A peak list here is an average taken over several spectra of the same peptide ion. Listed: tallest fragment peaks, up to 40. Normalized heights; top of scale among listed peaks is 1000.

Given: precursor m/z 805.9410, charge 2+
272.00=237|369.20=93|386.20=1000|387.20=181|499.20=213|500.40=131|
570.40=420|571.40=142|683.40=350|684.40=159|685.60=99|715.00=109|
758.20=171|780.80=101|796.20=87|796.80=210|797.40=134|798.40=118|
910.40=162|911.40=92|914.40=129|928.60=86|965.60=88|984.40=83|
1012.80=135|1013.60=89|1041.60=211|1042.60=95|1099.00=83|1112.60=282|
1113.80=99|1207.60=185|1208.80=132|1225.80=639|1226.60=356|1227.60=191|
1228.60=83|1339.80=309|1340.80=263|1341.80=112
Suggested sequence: ELQDIESILALNPR (near certain, 99%)
Mods: none | Formula: C70H119N19O24 | Monoisotopic mass: 1609.8675 Da | Matched intensity: 65% | Backbone bonds with an ion: 6 of 13 | Order not shown by the fragments: E1-I5, E6-I8, P13-R14
Fragment ions: y3+ at 386.20, b11+ at 1225.80, y5+ at 570.40, y6+ at 683.40, b12+ at 1339.80, b10+ at 1112.60, b12+ M+1 at 1340.80, y2+ at 272.00, y4+ at 499.20, b9+ at 1041.60, b11-H2O+ at 1207.60, y3+ M+1 at 387.20, b8-H2O+ at 910.40, y6+ M+1 at 684.40, y9+ at 1012.80, b9+ M+1 at 1042.60, y3-NH3+ at 369.20, b8-H2O+ M+1 at 911.40, b8+ at 928.60

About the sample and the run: Sample source (organism): Danio rerio. Fragmentation was carried out by CID. The fragment scans are low resolution (about ±0.5 m/z).